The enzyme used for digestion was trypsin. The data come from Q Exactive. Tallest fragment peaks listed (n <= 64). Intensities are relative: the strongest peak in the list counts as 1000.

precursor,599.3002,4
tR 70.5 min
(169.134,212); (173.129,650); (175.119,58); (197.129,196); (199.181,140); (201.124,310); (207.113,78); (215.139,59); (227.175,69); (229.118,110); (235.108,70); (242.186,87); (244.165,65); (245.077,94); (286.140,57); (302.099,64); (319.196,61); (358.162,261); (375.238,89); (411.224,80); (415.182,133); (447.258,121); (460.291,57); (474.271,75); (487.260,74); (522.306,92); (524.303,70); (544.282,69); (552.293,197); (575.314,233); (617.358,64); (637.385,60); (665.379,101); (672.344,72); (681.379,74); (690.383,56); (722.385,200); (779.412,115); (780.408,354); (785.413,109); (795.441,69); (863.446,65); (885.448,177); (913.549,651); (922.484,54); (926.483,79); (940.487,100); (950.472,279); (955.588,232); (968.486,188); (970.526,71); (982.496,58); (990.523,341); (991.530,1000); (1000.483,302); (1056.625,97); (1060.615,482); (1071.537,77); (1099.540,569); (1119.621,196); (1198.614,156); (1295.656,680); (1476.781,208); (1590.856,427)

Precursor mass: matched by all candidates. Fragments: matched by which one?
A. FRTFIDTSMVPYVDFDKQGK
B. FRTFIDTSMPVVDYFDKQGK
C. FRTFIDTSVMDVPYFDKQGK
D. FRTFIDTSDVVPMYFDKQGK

Choice B, FRTFIDTSMPVVDYFDKQGK.

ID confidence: 99%
Peaks accounted for:
- b11, 1295.656
- b9, 1099.540
- b6, 780.408
- y8, 1000.483
- b8-18, 950.472
- y5, 575.314
- y6, 722.385
- b4, 552.293
- b8, 968.486
- y7, 885.448
- y10, 1198.614
- b5, 665.379
- a8, 940.487
- internal PVVD, 411.224
- a9, 1071.537
- a4, 524.303
- b7-18, 863.446
- a5, 637.385
- y4, 460.291